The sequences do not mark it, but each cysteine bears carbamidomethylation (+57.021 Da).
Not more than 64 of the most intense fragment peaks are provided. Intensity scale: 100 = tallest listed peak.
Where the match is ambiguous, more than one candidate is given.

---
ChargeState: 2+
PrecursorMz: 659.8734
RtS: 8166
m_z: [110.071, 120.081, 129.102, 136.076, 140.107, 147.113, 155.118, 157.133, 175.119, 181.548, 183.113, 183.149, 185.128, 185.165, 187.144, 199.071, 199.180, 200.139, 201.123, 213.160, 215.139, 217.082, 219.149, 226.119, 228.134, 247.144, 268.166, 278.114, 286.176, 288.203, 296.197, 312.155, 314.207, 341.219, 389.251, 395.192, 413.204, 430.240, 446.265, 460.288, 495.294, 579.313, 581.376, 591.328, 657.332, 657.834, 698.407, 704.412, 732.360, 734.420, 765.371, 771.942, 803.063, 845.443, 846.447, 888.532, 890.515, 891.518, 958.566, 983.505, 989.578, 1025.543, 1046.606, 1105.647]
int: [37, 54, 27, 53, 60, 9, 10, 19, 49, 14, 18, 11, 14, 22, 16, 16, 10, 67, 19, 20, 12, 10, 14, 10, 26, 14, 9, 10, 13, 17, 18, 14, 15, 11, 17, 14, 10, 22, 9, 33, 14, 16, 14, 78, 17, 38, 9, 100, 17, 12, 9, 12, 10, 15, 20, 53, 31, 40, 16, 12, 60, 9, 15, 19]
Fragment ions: {"y1": 175.119, "b2-H2O": 199.071, "b2": 217.082, "internal ATL-H2O": 268.166, "internal ATL": 286.176, "y2": 288.203, "b3-H2O": 312.155, "y3": 389.251, "b4-H2O": 413.204, "y4": 460.288, "y8^2": 495.294, "y5": 591.328, "y6": 704.412, "y7": 888.532, "y8": 989.578}
ID: ESLTK[+56.0262]LMATLR (90%)
PTMs: propionylation on K5 | Calculated monoisotopic mass: 1317.7326 Da | Bonds covered: 9 of 10 | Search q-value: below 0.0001 | Taxon: Homo sapiens

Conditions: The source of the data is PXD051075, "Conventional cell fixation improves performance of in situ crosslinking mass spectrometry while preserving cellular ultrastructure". Species listed for the study: Escherichia coli and Homo sapiens. Sample conditions: strain: A549; material: cells; treatment: 4% formaldehyde fixation; dose: 1 mM labeling reagent; time: 30 min labeling; medium: Ham's F-12K with 10% FBS. Cleaved with trypsin. Acquired on Orbitrap Eclipse with HCD.